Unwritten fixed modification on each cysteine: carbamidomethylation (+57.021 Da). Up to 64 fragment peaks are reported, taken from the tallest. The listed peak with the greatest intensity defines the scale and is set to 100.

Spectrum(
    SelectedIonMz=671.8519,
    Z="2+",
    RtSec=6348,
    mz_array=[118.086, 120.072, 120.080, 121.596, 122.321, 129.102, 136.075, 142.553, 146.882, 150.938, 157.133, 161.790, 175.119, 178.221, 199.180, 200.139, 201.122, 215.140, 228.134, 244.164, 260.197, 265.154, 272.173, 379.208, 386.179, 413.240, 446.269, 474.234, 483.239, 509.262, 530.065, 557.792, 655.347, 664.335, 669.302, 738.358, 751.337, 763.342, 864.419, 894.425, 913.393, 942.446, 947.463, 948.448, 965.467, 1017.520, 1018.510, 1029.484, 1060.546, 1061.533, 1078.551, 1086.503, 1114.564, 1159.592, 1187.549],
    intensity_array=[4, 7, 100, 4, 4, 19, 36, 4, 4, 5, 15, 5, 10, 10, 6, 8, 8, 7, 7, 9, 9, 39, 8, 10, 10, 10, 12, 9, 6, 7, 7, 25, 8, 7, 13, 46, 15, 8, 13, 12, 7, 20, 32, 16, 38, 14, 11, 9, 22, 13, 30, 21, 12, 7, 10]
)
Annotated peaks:
118.086 → y1
120.080 → F immonium
157.133 → a2
215.140 → int. IT
265.154 → y2
474.234 → b9-H2O^2
483.239 → b9^2
751.337 → b7
864.419 → b8
947.463 → b9-H2O
948.448 → b9-NH3
965.467 → b9
1060.546 → b10-H2O
1061.533 → b10-NH3
1078.551 → b10
Peptide matches:
* ALGQEHDITLFV (confidence 85%)
Precursor error: -2.7 ppm; Share of listed intensity explained: 44%; Bond coverage: 5 of 11; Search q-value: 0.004; Protein: Chloride intracellular channel protein 6 (CLIC6, Q96NY7); Organism: Homo sapiens; Measured neutral mass: 1341.689 Da; Termini: one end was not made by the enzyme

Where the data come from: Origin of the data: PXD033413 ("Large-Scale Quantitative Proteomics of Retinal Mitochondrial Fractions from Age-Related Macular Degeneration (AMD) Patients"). The sample derives from Homo sapiens. Cleavage enzyme: trypsin. Recorded on Orbitrap Fusion Lumos.